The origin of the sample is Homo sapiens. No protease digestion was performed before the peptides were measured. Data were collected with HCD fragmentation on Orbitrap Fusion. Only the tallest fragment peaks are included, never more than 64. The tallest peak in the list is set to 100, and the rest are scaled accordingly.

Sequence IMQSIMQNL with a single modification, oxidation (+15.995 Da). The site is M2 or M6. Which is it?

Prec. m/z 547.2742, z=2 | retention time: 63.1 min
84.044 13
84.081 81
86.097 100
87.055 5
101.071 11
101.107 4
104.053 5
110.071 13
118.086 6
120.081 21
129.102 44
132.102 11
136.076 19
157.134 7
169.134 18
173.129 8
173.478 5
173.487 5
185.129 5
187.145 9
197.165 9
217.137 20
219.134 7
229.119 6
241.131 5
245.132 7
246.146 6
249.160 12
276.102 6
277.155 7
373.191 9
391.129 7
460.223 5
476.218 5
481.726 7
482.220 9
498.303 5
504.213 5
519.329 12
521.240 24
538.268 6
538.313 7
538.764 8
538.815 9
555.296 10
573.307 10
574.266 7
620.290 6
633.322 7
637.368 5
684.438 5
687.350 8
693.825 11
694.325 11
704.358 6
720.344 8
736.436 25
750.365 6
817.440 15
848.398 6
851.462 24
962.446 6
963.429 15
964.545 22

Modification at M6 explains b(3) at 373.191, y(4) at 521.240 and b(5) at 573.307; modification at M2 does not. The site turns out to be M6: IMQSIM[Oxidation]QNL.

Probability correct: 0.99
Labelled peaks:
- Imm-Q-NH3, 84.044
- Imm-L/I, 86.097
- Imm-N, 87.055
- Imm-Q, 101.071
- Imm-M, 104.053
- y(1), 132.102
- a(2), 217.137
- y(2)-NH3, 229.119
- b(2), 245.132
- y(2), 246.146
- b(3), 373.191
- b(4), 460.223
- internal-QSIM[Oxidation], 476.218
- y(4)-NH3, 504.213
- y(4), 521.240
- precursor-H2O++, 538.268
- precursor-NH3++, 538.764
- b(5)-H2O, 555.296
- b(5), 573.307
- b(6), 720.344
- b(7), 848.398
- b(8), 962.446
- y(8)-NH3, 963.429